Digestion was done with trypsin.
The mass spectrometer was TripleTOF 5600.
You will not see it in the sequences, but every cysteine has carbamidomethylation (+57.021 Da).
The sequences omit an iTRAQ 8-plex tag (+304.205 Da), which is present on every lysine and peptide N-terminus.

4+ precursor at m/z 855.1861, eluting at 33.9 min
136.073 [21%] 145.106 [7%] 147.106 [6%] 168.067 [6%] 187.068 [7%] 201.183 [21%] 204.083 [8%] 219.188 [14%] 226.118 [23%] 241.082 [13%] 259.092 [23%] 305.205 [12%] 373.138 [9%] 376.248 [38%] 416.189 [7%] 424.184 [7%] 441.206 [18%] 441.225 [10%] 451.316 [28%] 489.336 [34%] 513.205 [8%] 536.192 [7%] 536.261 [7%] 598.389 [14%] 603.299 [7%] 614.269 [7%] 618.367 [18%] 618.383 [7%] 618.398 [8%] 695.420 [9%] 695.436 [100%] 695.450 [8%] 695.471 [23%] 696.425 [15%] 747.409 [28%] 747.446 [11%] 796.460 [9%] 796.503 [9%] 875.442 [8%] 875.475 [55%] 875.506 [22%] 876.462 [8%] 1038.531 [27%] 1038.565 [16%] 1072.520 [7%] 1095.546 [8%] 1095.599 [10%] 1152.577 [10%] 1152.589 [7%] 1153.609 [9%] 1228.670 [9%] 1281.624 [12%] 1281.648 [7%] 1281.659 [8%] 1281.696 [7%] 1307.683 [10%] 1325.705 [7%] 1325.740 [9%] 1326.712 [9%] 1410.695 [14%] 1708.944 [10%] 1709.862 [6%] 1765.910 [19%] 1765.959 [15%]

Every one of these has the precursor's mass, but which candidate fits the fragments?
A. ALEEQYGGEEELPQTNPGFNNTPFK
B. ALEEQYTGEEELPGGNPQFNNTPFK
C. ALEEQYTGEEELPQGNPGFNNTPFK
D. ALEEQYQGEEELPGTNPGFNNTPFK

A. Compare the matched b and y ions: 17 for A, 10 for B, 12 for C and 12 for D.

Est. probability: 99%
Matched peaks: {"136.073": "imm. Y", "226.118": "int. PQ", "241.082": "int. EE-H2O", "259.092": "int. EE", "373.138": "int. GGEE", "376.248": "b1+", "416.189": "int. NPGF", "441.206": "int. PQTN", "451.316": "y1+", "489.336": "b2+", "598.389": "y2+", "618.383": "b3+", "695.436": "y3+", "747.409": "b4+", "796.503": "y4+", "875.475": "b5+", "1038.531": "b6+", "1095.546": "b7+", "1152.589": "b8+", "1153.609": "y7-H2O+", "1228.670": "y8+", "1281.624": "b9+", "1307.683": "y9-H2O+", "1325.705": "y9+", "1326.712": "y9+ isotope", "1410.695": "b10+", "1765.910": "y13+"}